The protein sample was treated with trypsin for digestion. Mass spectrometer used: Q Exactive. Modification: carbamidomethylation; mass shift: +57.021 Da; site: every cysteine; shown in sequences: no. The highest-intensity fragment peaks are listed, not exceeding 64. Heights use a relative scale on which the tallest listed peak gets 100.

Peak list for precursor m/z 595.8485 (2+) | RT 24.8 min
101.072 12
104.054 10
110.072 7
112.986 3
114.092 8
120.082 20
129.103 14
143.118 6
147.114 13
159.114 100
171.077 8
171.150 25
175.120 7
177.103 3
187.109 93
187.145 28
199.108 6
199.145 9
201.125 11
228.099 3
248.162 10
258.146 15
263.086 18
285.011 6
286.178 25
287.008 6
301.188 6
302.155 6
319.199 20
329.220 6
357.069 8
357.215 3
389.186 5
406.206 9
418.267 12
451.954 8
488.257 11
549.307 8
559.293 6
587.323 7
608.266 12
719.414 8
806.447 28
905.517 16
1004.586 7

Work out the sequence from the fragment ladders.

Precursor m/z 595.8485, charge 2+, neutral mass 1189.682 Da.

Beginning at water plus a proton (19.018), read the y ions from the C-terminus:
y1 147.114: +128.096 = K
y2 248.162: +101.048 = T
y3 319.199: +71.037 = A
y4 418.267: +99.068 = V
y5 549.307: +131.040 = M
y7 719.414: +170.107 = a gap consistent with A + V, or G + L/I
y8 806.447: +87.033 = S
y9 905.517: +99.070 = V
y10 1004.586: +99.069 = V
Spacing between the final y ion and MH+: 186.10 = a gap consistent with S + V

b-ion series, N-terminus onward, starting at 1.007 (a proton):
b2 187.109: +186.102 = a gap consistent with S + V
b3 286.178: +99.069 = V

Sequence with mass gaps: {186.102}VVS{170.107}MVATK.

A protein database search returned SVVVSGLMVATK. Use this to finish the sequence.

186.102 Da is SV, whose residues add up to 186.100.
170.107 Da is GL, whose residues add up to 170.106.
Its calculated mass is 1189.674 Da, and the precursor gives 1189.682.

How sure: 0.99
Annotation:
- 104.054: imm M
- 129.103: y1-18
- 147.114: y1
- 159.114: a2
- 171.150: int VV-28
- 187.109: b2
- 199.145: int VV
- 248.162: y2
- 258.146: int SGL
- 286.178: b3
- 301.188: y3-18
- 302.155: int GLM
- 319.199: y3
- 357.215: int VSGL
- 389.186: int SGLM
- 418.267: y4
- 549.307: y5
- 719.414: y7
- 806.447: y8
- 905.517: y9
- 1004.586: y10